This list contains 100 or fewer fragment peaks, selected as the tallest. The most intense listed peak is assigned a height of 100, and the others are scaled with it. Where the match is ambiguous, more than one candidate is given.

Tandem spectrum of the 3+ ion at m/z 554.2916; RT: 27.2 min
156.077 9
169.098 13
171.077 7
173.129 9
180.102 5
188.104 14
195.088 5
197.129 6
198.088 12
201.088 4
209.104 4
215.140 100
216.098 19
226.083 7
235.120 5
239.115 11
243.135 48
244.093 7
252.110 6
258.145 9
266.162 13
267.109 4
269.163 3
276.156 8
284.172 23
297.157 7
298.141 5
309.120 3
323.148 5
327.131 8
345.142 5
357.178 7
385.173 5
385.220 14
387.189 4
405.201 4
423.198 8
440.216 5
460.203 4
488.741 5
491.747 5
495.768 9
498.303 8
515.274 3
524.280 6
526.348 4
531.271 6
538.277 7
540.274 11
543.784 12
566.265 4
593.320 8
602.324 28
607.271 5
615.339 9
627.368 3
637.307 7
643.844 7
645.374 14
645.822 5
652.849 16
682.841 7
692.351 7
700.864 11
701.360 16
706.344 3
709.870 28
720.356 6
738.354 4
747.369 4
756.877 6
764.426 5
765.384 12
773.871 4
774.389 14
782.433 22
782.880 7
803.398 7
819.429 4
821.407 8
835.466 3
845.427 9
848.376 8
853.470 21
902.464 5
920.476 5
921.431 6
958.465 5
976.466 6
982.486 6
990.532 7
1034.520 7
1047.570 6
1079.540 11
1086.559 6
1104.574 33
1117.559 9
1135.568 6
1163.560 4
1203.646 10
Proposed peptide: LENTVGGHAHFLTHK
P(correct): 0.99
Formula: C74H113N23O21
Calculated mass: 1659.8481 Da
Bond coverage: 13 of 14
From protein: Unconventional myosin-Ic (myo1cb, A0A286Y9H2)
Organism: Danio rerio
Stretches of unproven order: H14-K15
Identified fragments: 188.104 is NT-CO internal | 195.088 is GH internal | 198.088 is NT-H2O internal | 209.104 is HA internal | 215.140 is a2 | 216.098 is NT internal | 226.083 is EN-H2O internal | 239.115 is TH internal | 243.135 is b2 | 244.093 is EN internal | 252.110 is GGH internal | 258.145 is TVG internal | 266.162 is y2-H2O | 284.172 is y2 | 323.148 is GGHA internal | 327.131 is ENT-H2O internal | 345.142 is ENT internal | 357.178 is b3 | 385.220 is y3 | 440.216 is b9^2+ | 495.768 is y8^2+ | 498.303 is y4 | 515.274 is y9-H2O^2+ | 524.280 is y9^2+ | 543.784 is y10-H2O^2+ | 593.320 is y11-H2O^2+ | 602.324 is y11^2+ | 627.368 is y5-H2O | 643.844 is y12-H2O^2+ | 645.374 is y5 | 652.849 is y12^2+ | 700.864 is y13-H2O^2+ | 701.360 is y13-NH3^2+ | 709.870 is y13^2+ | 764.426 is y6-H2O | 765.384 is y14-H2O^2+ | 774.389 is y14^2+ | 782.433 is y6 | 835.466 is y7-H2O | 853.470 is y7 | 990.532 is y8 | 1086.559 is y10-H2O | 1104.574 is y10 | 1135.568 is a11 | 1163.560 is b11 | 1203.646 is y11

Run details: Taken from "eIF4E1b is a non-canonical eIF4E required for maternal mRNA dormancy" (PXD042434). Species: Danio rerio. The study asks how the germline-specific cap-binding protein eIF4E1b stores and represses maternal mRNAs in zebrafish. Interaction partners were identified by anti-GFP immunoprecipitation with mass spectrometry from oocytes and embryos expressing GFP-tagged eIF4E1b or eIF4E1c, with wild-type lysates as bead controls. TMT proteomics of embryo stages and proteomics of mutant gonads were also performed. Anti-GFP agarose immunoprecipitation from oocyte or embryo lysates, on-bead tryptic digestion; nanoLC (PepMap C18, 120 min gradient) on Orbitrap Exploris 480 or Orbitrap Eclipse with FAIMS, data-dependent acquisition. Enzyme used for proteolysis: trypsin. Fragmentation | HCD.